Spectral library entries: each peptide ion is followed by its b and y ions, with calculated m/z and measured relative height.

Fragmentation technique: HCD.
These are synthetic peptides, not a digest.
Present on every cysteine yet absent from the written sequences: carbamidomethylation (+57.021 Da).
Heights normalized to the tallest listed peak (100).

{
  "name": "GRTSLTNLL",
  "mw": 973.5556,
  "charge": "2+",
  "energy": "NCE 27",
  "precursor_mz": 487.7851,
  "mz": [132.102, 245.186, 308.674, 365.696, 402.210, 422.238, 515.294, 616.341, 730.384, 843.468],
  "height": [14, 10, 3, 6, 2, 10, 15, 13, 100, 24],
  "assignment": ["y1", "y2", "b6 2+", "b7 2+", "b4", "b8 2+", "b5", "b6", "b7", "b8"]
}

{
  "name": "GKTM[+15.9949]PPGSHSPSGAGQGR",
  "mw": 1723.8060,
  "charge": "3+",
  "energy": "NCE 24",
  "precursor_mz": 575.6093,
  "mz": [186.124, 287.171, 365.186, 408.702, 417.220, 434.207, 455.216, 477.231, 488.258, 498.732, 520.747, 545.279, 547.258, 549.258, 590.774, 597.784, 619.285, 632.311, 646.311, 654.804, 719.828, 729.364, 747.344, 770.352, 772.366, 816.396, 909.425, 996.457],
  "height": [18, 4, 36, 12, 2, 16, 26, 5, 2, 100, 1, 6, 3, 2, 5, 7, 2, 7, 79, 2, 12, 81, 2, 43, 3, 18, 6, 12],
  "assignment": ["b2", "b3", "y8 2+", "y9 2+", "y4", "b4", "b9 2+", "y10 2+", "y5", "b10 2+", "y11 2+", "y6", "b11 2+", "y12 2+", "b12 2+", "y13 2+", "b13 2+", "y7", "y14 2+", "b14 2+", "y15 2+", "y8", "b16 2+", "y16 2+", "b8", "y9", "b9", "b10"]
}

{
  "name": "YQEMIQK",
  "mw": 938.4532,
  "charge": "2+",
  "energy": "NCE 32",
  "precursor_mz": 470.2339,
  "mz": [147.113, 275.171, 292.129, 388.255, 421.172, 519.296, 648.339, 776.397],
  "height": [34, 43, 35, 29, 22, 24, 100, 26],
  "assignment": ["y1", "y2", "b2", "y3", "b3", "y4", "y5", "y6"]
}

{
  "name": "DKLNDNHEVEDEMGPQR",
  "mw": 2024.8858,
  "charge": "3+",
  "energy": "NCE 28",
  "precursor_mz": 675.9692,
  "mz": [175.119, 244.129, 357.213, 400.230, 419.196, 457.252, 483.717, 533.252, 586.283, 588.292, 597.773, 655.286, 663.791, 700.326, 717.335, 719.808, 720.812, 778.326, 785.328, 813.839, 832.362, 835.347, 837.385, 891.889, 961.404, 966.428, 1060.473, 1189.515],
  "height": [8, 27, 15, 15, 19, 54, 77, 31, 15, 38, 27, 38, 15, 4, 31, 35, 35, 12, 12, 8, 42, 54, 8, 100, 58, 4, 42, 15],
  "assignment": ["y1", "b2", "b3", "y3", "b7 2+", "y4", "b8 2+", "b9 2+", "b5", "y5", "b10 2+", "b11 2+", "y11 2+", "b6", "y6", "b12 2+", "y12 2+", "y13 2+", "b13 2+", "b14 2+", "y7", "y14 2+", "b7", "y15 2+", "y8", "b8", "y9", "y10"]
}

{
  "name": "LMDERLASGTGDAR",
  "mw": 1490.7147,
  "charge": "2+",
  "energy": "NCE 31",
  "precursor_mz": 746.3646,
  "mz": [175.119, 245.132, 246.156, 360.159, 502.268, 566.789, 576.274, 623.790, 624.302, 645.302, 663.306, 734.343, 758.387, 829.424, 847.427, 1246.573, 1247.597, 1317.610],
  "height": [13, 2, 100, 2, 9, 77, 2, 2, 4, 3, 4, 6, 2, 2, 5, 61, 27, 3],
  "assignment": ["y1", "b2", "y2", "b3", "y10 2+", "y11 2+", "y6", "b12 2+", "y12 2+", "b5", "y7", "y8", "b6", "b7", "y9", "b12", "y12", "b13"]
}

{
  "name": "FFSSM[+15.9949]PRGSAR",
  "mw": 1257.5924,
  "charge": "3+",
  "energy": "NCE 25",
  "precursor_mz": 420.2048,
  "mz": [295.144, 322.185, 439.219, 482.735, 556.269],
  "height": [4, 1, 6, 100, 39],
  "assignment": ["b2", "y6 2+", "y8 2+", "y9 2+", "y10 2+"]
}

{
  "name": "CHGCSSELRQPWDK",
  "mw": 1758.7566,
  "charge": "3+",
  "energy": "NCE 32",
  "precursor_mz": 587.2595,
  "mz": [147.113, 262.140, 298.097, 355.118, 448.219, 471.761, 515.149, 544.224, 545.272, 579.799, 602.181, 608.253, 623.315, 656.780, 673.330, 703.330, 731.841, 749.819, 800.370, 807.333, 818.256, 829.432, 942.516, 1071.558, 1158.590, 1245.622],
  "height": [40, 32, 65, 7, 5, 35, 5, 5, 21, 2, 3, 20, 9, 3, 2, 12, 100, 8, 7, 21, 8, 5, 3, 2, 2, 5],
  "assignment": ["y1", "y2", "b2", "b3", "y3", "y7 2+", "b4", "b9 2+", "y4", "y9 2+", "b5", "b10 2+", "y10 2+", "b11 2+", "y5", "y11 2+", "y12 2+", "b12 2+", "y13 2+", "b13 2+", "b7", "y6", "y7", "y8", "y9", "y10"]
}

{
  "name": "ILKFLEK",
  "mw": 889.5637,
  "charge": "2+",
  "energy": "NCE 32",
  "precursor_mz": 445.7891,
  "mz": [147.113, 227.175, 276.155, 332.705, 355.270, 389.239, 502.339, 536.308, 615.423, 664.403, 744.465, 777.487],
  "height": [25, 16, 16, 14, 2, 53, 10, 62, 3, 100, 4, 55],
  "assignment": ["y1", "b2", "y2", "y5 2+", "b3", "y3", "b4", "y4", "b5", "y5", "b6", "y6"]
}

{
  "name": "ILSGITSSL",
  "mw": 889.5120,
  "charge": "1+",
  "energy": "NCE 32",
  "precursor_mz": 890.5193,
  "mz": [132.102, 219.134, 227.175, 306.166, 314.207, 371.229, 407.214, 484.313, 520.298, 577.319, 585.361, 664.351, 672.393, 759.425, 777.435],
  "height": [2, 26, 36, 7, 13, 100, 18, 26, 4, 2, 15, 6, 4, 5, 3],
  "assignment": ["y1", "y2", "b2", "y3", "b3", "b4", "y4", "b5", "y5", "y6", "b6", "y7", "b7", "b8", "y8"]
}

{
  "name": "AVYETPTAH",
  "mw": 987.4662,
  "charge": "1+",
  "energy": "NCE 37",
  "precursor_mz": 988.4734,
  "mz": [156.077, 171.113, 227.114, 328.162, 334.176, 425.214, 463.219, 526.262],
  "height": [100, 22, 49, 15, 15, 47, 5, 7],
  "assignment": ["y1", "b2", "y2", "y3", "b3", "y4", "b4", "y5"]
}